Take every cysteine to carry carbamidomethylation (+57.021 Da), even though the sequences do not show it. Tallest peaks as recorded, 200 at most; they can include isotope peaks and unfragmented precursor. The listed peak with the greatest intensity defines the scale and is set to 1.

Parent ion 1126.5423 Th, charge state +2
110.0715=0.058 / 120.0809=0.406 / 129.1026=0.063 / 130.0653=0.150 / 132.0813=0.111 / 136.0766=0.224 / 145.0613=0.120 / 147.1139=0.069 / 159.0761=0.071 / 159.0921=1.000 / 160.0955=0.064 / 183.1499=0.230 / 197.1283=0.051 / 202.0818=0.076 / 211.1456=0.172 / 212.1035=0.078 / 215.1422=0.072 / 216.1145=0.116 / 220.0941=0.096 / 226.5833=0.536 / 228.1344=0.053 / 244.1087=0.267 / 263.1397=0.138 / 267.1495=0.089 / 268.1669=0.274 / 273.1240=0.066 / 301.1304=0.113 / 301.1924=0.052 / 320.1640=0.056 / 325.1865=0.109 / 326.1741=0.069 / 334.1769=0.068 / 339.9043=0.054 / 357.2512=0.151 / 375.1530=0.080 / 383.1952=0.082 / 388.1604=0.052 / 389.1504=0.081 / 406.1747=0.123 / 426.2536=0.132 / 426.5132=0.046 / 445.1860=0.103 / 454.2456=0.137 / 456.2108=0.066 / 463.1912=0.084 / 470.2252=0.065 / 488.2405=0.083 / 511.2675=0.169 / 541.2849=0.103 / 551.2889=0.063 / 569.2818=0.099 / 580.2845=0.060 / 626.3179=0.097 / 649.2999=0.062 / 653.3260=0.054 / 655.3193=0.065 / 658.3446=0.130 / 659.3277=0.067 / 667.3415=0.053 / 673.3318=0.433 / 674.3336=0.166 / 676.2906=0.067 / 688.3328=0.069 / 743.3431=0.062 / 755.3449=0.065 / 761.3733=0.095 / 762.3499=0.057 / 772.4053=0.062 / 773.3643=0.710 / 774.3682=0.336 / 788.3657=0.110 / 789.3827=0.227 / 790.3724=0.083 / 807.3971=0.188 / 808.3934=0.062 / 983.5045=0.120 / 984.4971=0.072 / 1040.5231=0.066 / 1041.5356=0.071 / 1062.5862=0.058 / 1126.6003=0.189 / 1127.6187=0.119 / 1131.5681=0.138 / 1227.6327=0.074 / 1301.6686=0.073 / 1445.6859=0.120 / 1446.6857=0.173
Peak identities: 220.0941: y(3) +GSG; 406.1747: y(4) +W; 463.1912: y(5) +G; 673.3318: y(7) +PL; 788.3657: y(8) +D; 1445.6859: y(14); 215.1422: b(2) +LT; 488.2405: b(5) +GTD; 807.3971: b(8) +VGY; 1131.5681: b(12); 145.0613: y(2)-H2O; 202.0818: y(3)-H2O; 388.1604: y(4)-H2O; 445.1860: y(5)-H2O; 655.3193: y(7)-H2O; 197.1283: b(2)-H2O; 470.2252: b(5)-H2O; 569.2818: b(6)-H2O; 626.3179: b(7)-H2O; 789.3827: b(8)-H2O; 1446.6857: b(14)-H2O; 212.1035: int(PGG); 228.1344: int(GGL); 268.1669: int(PLG); 301.1304: int(GWG); 320.1640: int(VGY); 325.1865: int(PGGL); 326.1741: int(DPL); 375.1530: int(TGTD); 383.1952: int(DPLG); 454.2456: int(PLGW); 511.2675: int(PGGLW); 120.0809: imm. F; 136.0766: imm. Y; 159.0921: imm. W; 160.0955: imm. W M+1; 674.3336: y(7) M+1; 808.3934: b(8) M+1
Peptide: LTGTDVGYPGGLWFDPLGWGSG [90%]
Modifications: none | Cleavages seen: 9 of 21 | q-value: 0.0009 | Residues whose order the peaks leave open: L1-T2, G3-D5, V6-Y8, P9-L12, W13-F14, P16-L17, G20-G22

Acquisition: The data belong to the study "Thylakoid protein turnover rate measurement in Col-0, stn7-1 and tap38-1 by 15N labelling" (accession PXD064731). The specimen is from Arabidopsis thaliana. The sample: strain: Col-0; genotype: wild type; treatment: 15N metabolic labelling. The protease here was trypsin. The spectra come from Orbitrap Exploris 240, and fragmentation was by HCD.